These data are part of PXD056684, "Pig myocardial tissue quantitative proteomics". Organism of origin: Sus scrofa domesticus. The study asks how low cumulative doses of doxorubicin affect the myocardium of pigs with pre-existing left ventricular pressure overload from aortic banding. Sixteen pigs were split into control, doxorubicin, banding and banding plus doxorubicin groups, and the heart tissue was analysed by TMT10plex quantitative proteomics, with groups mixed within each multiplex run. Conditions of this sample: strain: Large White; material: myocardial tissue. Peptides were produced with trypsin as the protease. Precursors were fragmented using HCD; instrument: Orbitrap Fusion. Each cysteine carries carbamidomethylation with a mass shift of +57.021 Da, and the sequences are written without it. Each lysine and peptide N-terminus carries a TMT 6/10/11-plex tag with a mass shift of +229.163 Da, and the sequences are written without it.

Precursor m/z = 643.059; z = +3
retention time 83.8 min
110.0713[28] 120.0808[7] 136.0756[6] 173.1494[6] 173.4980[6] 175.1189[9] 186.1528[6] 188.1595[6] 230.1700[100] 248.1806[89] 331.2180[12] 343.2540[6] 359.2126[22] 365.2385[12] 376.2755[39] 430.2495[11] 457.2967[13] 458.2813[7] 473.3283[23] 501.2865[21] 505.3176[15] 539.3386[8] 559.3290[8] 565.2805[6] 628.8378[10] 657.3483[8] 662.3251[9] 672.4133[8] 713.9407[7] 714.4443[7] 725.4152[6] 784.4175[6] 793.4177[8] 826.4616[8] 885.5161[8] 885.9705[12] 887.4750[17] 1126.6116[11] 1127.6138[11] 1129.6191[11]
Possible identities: {"EAAPWIAEKPK": 0.99}
Explained intensity: 40% | Backbone bonds with an ion: 6 of 10 | Order taken from the database: P4-W5, I6-K9
Assignments: 376.2755: y1, 473.3283: y2, 713.9407: y8++, 359.2126: b1, 430.2495: b2, 501.2865: b3, 784.4175: b5, 331.2180: a1, 230.1700: whole tag, 714.4443: y8++ M+1